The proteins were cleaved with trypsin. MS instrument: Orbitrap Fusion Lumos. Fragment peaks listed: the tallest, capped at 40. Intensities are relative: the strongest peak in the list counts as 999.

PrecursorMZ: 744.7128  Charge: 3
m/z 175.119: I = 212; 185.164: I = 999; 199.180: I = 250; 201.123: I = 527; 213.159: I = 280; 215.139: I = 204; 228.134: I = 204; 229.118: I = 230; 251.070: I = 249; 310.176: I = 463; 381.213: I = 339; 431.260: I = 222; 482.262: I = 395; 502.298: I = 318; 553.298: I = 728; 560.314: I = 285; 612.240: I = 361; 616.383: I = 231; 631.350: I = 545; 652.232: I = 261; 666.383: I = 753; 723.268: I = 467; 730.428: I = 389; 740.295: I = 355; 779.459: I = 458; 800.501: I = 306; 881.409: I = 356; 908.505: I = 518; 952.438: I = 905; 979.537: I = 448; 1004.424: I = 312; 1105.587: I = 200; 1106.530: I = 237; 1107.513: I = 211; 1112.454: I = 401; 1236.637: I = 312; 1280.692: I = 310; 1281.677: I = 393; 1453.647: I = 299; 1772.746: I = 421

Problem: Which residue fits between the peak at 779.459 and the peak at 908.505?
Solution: They sit 129.046 apart, and that matches glutamate (E) (residue mass 129.043).

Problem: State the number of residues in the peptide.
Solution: Its length is 20 residues.

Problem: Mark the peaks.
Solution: a2 (185.164); b8 (952.438); y6 (666.383); y5 (553.298); y8 (908.505); y2 (310.176); y7 (779.459); y9 (979.537); y4 (482.262); b7 (881.409); y3 (381.213); y12 (1280.692); b13 (1453.647); b2 (213.159); b10 (1106.530); internal VQ (228.134)

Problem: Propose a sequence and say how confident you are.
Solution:
- LVQWC[+57.0215]HGAPGFAELLATAYK (0.99)